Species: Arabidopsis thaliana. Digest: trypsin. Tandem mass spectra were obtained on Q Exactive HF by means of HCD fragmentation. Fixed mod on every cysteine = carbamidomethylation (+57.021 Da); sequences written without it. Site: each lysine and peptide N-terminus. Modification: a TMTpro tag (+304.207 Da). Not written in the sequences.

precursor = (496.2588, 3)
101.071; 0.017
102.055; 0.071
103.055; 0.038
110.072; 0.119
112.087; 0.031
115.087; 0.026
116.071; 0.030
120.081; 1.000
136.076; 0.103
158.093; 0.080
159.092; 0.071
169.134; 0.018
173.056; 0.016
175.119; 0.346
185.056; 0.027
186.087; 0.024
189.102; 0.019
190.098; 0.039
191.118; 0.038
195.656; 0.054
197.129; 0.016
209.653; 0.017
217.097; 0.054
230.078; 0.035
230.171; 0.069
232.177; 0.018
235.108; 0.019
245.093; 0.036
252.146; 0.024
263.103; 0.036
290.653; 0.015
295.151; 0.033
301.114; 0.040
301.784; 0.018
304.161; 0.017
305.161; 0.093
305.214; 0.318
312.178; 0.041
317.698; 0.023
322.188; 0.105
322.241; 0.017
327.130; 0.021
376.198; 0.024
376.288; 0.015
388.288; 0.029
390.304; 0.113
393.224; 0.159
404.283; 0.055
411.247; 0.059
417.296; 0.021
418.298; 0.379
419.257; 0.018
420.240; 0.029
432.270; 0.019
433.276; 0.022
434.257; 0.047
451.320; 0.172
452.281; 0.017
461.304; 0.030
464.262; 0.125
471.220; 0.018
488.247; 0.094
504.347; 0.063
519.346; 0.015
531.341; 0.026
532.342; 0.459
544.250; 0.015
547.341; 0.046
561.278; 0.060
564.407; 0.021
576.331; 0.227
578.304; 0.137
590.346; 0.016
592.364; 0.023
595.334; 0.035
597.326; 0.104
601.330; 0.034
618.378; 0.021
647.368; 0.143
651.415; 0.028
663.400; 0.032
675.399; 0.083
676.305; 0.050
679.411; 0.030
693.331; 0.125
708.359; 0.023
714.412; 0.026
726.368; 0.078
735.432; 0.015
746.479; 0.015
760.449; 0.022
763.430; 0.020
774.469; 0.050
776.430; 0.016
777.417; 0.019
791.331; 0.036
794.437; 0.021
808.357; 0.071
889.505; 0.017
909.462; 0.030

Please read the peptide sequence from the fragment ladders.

Since the precursor at m/z 496.2588 has charge 3+, its neutral mass is 1485.755 Da.

Here is the y series, read from the C-terminus and starting from water plus a proton (19.018):
y1 175.119: +156.101 = R
y2 322.188: +147.069 = F
y3 393.224: +71.036 = A
y4 464.262: +71.038 = A
y5 578.304: +114.042 = N
y6 693.331: +115.027 = D
y7 808.357: +115.026 = D
From: last y ion; to: whole peptide (MH+); difference: 678.40 = a gap of unknown composition

With a proton (1.007) as the starting point, the b ladder from the N-terminus reads:
b1 418.298: +417.291 = L/I with the terminal +304.21
b2 532.342: +114.044 = N
b3 679.411: +147.069 = F
b4 794.437: +115.026 = D
b5 909.462: +115.025 = D

So the match is LNFDDNAAFR, and its mass works out to 1485.754 Da. The mass differences alone cannot distinguish L from I.

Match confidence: 99%
Assignments:
120.081  imm(F)
532.342  b2
418.298  b1
175.119  y1
305.214  whole tag
393.224  y3
578.304  y5
693.331  y6
464.262  y4
390.304  a1
322.188  y2
305.161  y2-NH3
158.093  y1-NH3
808.357  y7
504.347  a2
561.278  y5-NH3
676.305  y6-NH3
301.114  int DNA
263.103  int FD
791.331  y7-NH3
230.078  int DN
112.087  imm(R-NH3)
679.411  b3
909.462  b5
651.415  a3
376.198  y3-NH3
186.087  int NA
794.437  b4
777.417  b4-NH3
235.108  int FD-CO
776.430  b4-H2O
Probable co-eluting peptide: EIAGVIIPSER (3+, m/z 496.63): y2 304.161, y4 488.247, b2 547.341, y5 601.330, b3 618.378, b4 675.399, y6 714.412, b5 774.469